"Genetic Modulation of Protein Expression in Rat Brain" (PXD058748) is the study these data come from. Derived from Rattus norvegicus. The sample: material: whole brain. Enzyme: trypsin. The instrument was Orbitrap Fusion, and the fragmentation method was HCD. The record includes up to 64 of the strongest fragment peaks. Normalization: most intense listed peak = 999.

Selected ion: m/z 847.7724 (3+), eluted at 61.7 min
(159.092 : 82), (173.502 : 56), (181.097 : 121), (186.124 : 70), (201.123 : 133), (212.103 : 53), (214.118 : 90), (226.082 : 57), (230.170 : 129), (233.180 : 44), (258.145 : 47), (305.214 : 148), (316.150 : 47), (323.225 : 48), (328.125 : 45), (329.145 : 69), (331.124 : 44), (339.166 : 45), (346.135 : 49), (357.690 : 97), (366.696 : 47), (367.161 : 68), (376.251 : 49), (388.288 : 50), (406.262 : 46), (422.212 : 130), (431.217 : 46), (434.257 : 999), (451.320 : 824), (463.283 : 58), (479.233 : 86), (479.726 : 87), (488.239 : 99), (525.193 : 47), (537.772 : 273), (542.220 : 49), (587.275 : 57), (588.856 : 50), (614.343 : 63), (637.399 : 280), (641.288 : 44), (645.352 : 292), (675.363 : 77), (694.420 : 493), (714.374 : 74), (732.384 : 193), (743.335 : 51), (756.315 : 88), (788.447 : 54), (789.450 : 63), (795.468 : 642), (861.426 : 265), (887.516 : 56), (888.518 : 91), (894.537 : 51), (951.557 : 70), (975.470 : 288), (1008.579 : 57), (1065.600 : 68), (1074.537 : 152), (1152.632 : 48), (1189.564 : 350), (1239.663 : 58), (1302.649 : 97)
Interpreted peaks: y1+ = 451.320, y2+ = 637.399, y3+ = 694.420, y4+ = 795.468, y5+ = 894.537, y6+ = 951.557, y7+ = 1008.579, y8+ = 1065.600, y9+ = 1152.632, y10+ = 1239.663, b1+ = 434.257, b3+ = 645.352, b4+ = 732.384, b5+ = 861.426, b6+ = 975.470, b7+ = 1074.537, b8+ = 1189.564, b9+ = 1302.649, b4-H2O+ = 714.374, a1+ = 406.262, NV-CO internal = 186.124, IS internal = 201.123, PN internal = 212.103, NV internal = 214.118, GVT internal = 258.145, DIS internal = 316.150, NVD internal = 329.145, NSE internal = 331.124, PNSEN internal = 542.220, PNSENV internal = 641.288, imm W = 159.092, whole tag = 305.214
ID: [TMTpro]-EPNSENVDISSGGGVTGWK[TMTpro] (confident)
PTMs: a TMTpro tag on the N-terminus and a TMTpro tag on K19
Chemical formula: C97[13C]14H175N25[15N]4O38
Calculated mass: 2540.3004 Da
Backbone bonds with an ion: 17 of 18
Precursor neutral mass: 2540.295 Da
Residues whose order the peaks leave open: P2-N3